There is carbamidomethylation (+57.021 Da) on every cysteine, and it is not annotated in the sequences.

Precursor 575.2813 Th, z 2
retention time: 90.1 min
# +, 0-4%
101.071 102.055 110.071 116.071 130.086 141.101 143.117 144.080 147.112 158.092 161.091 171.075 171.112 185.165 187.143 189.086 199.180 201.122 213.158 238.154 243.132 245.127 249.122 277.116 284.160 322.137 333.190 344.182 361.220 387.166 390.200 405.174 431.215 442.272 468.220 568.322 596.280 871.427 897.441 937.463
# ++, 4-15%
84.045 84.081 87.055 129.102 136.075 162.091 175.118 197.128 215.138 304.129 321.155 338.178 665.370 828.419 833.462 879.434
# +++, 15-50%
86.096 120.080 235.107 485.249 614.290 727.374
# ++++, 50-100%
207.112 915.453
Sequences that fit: {"SFSTLEFYR": "firm, 99%"}
Modified residues: none
Chemical formula: C54H76N12O16
Calculated mass: 1148.5502 Da
Cleavages seen: 7 of 8
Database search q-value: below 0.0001
Neutral mass: 1148.548 Da
Annotation: 84.045: imm E-H2O, 86.096: imm L/I, 102.055: imm E, 120.080: imm F, 136.075: imm Y, 158.092: y1-NH3, 161.091: int. ST-CO, 171.075: int. ST-H2O, 175.118: y1, 187.143: int. TL-CO, 189.086: int. ST, 197.128: int. TL-H2O, 207.112: a2, 215.138: int. TL, 235.107: b2, 243.132: int. LE, 249.122: int. EF-CO, 277.116: int. EF, 304.129: b3-H2O, 321.155: y2-NH3, 322.137: b3, 338.178: y2, 344.182: int. TLE, 390.200: int. LEF, 405.174: b4-H2O, 468.220: y3-NH3, 485.249: y3, 596.280: y4-H2O, 614.290: y4, 727.374: y5, 828.419: y6, 897.441: y7-H2O, 915.453: y7

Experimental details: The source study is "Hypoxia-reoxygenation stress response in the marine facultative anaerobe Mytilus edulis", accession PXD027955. Organism of origin: Mytilus edulis. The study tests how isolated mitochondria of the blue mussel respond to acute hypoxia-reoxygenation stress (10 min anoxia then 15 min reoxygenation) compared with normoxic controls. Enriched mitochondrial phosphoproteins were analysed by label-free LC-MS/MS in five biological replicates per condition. Conditions of this sample: material: digestive gland mitochondria; extract: phosphoprotein enrichment; treatment: hypoxia-reoxygenation (10 min anoxia, 15 min reoxygenation). Proteins were subjected to digestion with trypsin. Tandem mass spectra were obtained on Q Exactive.